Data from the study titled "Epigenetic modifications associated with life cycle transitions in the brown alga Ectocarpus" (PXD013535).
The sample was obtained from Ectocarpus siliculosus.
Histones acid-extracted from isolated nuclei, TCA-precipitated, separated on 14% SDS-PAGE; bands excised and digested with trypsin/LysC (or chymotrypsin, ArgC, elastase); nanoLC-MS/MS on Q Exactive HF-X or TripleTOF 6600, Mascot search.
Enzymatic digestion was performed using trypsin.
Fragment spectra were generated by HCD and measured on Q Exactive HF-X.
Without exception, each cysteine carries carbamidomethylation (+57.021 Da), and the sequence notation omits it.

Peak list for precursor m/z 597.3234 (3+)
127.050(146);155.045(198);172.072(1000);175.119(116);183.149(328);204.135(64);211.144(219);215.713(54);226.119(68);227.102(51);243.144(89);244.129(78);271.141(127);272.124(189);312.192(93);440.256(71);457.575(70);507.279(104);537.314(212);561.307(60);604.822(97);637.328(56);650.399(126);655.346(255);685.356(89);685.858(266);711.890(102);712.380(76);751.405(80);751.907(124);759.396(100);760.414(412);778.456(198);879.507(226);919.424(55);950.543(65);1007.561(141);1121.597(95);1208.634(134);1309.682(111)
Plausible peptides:
- GNVPLTSNGATGAISFKR: 0.99
Mods: none | Theoretical neutral mass: 1788.9482 Da | Precursor mass error: +0.1 ppm | Matched intensity: 78% | Bond coverage: 13 of 17 | From protein: Adhesin domain-containing protein (Esi_0024_0144, D8LJ91) | Protein positions: 271-288 | Protein's organism: Ectocarpus siliculosus | Order not shown by the fragments: G1-N2, G12-A13, S15-K17
Ions assigned: 172.072 b(2) | 760.414 y(15)++ | 183.149 int PL-CO | 655.346 y(13)++ | 879.507 y(8) | 211.144 int PL | 537.314 y(4) | 778.456 y(7) | 155.045 b(2)-NH3 | 1007.561 y(10) | 1208.634 y(12) | 271.141 b(3) | 650.399 y(5) | 751.907 y(15)-NH3++ | 175.119 y(1) | 1309.682 y(13) | 507.279 y(15)+++ | 711.890 y(14)++ | 604.822 y(12)++ | 1121.597 y(11) | 312.192 int PLT | 243.144 a(3) | 751.405 y(15)-H2O++ | 440.256 y(8)++ | 950.543 y(9) | 561.307 y(11)++